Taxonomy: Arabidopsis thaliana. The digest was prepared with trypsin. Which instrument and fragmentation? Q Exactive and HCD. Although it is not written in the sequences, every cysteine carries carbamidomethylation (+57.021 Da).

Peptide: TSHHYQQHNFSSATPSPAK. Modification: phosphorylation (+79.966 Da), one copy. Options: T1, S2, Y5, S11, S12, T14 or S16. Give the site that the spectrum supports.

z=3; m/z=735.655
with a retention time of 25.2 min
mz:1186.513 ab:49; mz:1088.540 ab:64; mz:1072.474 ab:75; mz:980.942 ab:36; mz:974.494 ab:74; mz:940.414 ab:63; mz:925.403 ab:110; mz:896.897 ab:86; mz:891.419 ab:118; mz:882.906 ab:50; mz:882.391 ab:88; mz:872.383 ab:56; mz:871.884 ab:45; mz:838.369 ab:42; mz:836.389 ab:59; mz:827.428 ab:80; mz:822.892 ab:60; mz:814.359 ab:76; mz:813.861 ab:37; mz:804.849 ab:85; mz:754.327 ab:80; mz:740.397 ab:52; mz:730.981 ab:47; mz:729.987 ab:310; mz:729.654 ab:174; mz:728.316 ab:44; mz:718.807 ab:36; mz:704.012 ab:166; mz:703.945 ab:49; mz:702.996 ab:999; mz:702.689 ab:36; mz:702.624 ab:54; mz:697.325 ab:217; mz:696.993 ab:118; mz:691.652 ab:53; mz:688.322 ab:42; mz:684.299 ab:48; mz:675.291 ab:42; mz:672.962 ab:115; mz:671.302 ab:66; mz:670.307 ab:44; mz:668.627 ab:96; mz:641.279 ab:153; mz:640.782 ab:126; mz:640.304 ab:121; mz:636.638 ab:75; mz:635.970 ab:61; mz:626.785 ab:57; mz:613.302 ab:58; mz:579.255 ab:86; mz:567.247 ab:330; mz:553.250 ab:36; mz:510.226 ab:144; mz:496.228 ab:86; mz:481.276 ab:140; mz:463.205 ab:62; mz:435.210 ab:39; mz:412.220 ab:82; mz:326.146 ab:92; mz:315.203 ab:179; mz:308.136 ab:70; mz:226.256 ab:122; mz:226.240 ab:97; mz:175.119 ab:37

The modification lies on S16, hence TSHHYQQHNFSSATPS[+79.9663]PAK. With the modification on S16 there is a fit to y(5) at 579.255 and b(14) 2+ at 813.861; with it on T14 there is not. S16, not S12, is consistent with y(5) at 579.255 and b(14) 2+ at 813.861. ion(s): y(5) at 579.255, b(11) 2+ at 684.299 and y(8) at 838.369 | fits: S16 | does not fit: S11.

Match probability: 98%
Annotated peaks: 315.203: y(3); 579.255: y(5); 838.369: y(8); 925.403: y(9); 1072.474: y(10); 1186.513: y(11); 871.884: y(15) 2+; 940.414: y(16) 2+; 672.962: y(17) 3+; 326.146: b(3); 463.205: b(4); 754.327: b(6); 882.391: b(7); 510.226: b(8) 2+; 567.247: b(9) 2+; 640.782: b(10) 2+; 684.299: b(11) 2+; 813.861: b(14) 2+; 481.276: y(5)-H3PO4; 740.397: y(8)-H3PO4; 827.428: y(9)-H3PO4; 974.494: y(10)-H3PO4; 1088.540: y(11)-H3PO4; 613.302: y(12)-H3PO4 2+; 822.892: y(15)-H3PO4 2+; 891.419: y(16)-H3PO4 2+; 308.136: b(3)-H2O; 675.291: b(11)-H2O 2+; 718.807: b(12)-H2O 2+; 804.849: b(14)-H2O 2+; 896.897: b(16)-H3PO4 2+; 980.942: b(18)-H3PO4 2+; 435.210: a(4); 702.996: precursor-H3PO4 3+; 729.654: precursor-H2O 3+; 729.987: precursor-NH3 3+; 641.279: b(10) 2+ iso1; 872.383: y(15) 2+ iso1